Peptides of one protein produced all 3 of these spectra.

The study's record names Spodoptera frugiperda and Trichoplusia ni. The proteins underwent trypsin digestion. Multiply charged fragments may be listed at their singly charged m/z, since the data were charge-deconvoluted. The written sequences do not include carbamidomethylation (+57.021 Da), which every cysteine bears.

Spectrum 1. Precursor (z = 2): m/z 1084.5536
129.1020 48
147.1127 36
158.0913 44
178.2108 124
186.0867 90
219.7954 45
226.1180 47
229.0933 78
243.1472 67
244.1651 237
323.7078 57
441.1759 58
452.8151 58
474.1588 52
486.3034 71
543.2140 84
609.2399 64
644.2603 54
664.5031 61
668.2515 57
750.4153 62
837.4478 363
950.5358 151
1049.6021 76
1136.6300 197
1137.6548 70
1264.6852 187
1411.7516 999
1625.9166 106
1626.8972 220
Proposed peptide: NANNETIFQSVLSTYNKPK
Assignment confidence: 0.99
Other possibilities: n/a
Ions assigned: 1411.7516: y12; 837.4478: y7; 244.1651: y2; 1136.6300: y10; 1264.6852: y11; 950.5358: y8; 186.0867: b2; 543.2140: b5; 229.0933: int. NN; 1049.6021: y9; 486.3034: y4; 243.1472: int. NK; 750.4153: y6; 644.2603: b6; 129.1020: y1-H2O; 158.0913: a2; 147.1127: y1

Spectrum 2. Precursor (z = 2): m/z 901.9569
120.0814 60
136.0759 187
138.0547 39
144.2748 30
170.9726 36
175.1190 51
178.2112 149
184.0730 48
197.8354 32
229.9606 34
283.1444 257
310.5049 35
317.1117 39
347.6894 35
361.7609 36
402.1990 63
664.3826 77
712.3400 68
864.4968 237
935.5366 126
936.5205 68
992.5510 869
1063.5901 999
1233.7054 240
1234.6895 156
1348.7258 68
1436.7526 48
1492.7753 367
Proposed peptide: YFGSDGIAGASIAAYALR
Assignment confidence: 0.99
Other possibilities: n/a
Ions assigned: 1063.5901: y11; 992.5510: y10; 1492.7753: y16; 283.1444: a2; 1233.7054: y13; 864.4968: y8; 136.0759: imm. Y; 935.5366: y9; 664.3826: y6; 1348.7258: y14; 120.0814: imm. F; 175.1190: y1; 317.1117: int. GSDG

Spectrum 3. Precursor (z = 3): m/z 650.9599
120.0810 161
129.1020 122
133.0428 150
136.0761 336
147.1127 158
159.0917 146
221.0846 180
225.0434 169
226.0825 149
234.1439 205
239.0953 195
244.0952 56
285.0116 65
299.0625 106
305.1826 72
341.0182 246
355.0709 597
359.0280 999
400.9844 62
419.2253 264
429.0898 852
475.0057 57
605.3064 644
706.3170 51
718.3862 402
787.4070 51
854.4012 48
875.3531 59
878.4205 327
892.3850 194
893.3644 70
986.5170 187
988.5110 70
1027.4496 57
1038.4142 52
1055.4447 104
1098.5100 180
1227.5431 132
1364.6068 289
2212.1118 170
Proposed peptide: ENETIHEGYCLWNASK
Assignment confidence: 0.99
Other possibilities: n/a
Ions assigned: 605.3064: y5; 718.3862: y6; 136.0761: imm. Y; 878.4205: y7; 1364.6068: y11; 419.2253: y4; 234.1439: y2; 892.3850: b8-H2O; 1098.5100: y9; 147.1127: y1; 133.0428: imm. C(cam); 226.0825: b2-H2O; 159.0917: imm. W; 1227.5431: y10; 129.1020: y1-H2O; 1055.4447: b9-H2O; 305.1826: y3; 893.3644: b8-NH3; 244.0952: b2; 706.3170: b6-H2O; 854.4012: y14(2+)

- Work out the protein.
  Non-lysosomal glucosylceramidase (LOC113497787, A0A7E5VY89, Trichoplusia ni).

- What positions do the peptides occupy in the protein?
  NANNETIFQSVLSTYNKPK (128-146), ENETIHEGYCLWNASK (275-290), YFGSDGIAGASIAAYALR (391-408).

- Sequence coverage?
  6% of the protein: 53 of 956 residues.